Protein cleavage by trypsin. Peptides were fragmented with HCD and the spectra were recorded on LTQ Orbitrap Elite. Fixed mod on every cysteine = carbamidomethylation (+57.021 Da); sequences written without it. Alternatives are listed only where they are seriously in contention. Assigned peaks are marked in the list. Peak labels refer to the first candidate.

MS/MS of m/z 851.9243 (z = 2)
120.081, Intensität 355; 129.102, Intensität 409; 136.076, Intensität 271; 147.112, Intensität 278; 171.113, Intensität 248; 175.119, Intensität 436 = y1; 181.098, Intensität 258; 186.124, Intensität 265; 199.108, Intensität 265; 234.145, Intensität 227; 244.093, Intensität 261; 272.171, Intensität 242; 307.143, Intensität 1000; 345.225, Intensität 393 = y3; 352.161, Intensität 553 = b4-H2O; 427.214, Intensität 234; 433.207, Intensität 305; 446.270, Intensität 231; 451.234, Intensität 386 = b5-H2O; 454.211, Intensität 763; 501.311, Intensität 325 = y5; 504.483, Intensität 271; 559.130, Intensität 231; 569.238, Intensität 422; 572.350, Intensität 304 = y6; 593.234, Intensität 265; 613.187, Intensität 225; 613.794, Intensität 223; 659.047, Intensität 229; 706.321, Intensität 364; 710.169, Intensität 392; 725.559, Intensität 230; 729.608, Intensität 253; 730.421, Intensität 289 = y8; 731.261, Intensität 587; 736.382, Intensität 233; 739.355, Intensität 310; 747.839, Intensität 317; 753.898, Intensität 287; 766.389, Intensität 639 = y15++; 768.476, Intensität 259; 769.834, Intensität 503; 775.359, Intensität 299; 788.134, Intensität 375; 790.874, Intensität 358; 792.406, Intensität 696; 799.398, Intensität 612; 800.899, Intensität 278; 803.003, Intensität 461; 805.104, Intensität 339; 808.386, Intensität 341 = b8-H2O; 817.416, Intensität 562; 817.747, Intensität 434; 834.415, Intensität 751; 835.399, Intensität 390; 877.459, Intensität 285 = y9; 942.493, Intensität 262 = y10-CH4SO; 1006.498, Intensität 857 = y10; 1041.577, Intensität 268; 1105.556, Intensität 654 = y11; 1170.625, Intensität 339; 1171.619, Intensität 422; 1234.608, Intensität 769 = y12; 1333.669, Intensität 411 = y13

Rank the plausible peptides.
GNPTVEVEM[Oxidation]SAAGVVAR (confidence 0.99)

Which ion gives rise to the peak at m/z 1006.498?
Peak m/z 1006.498 -> y10: the last 10 residues (EMSAAGVVAR), charge 1+.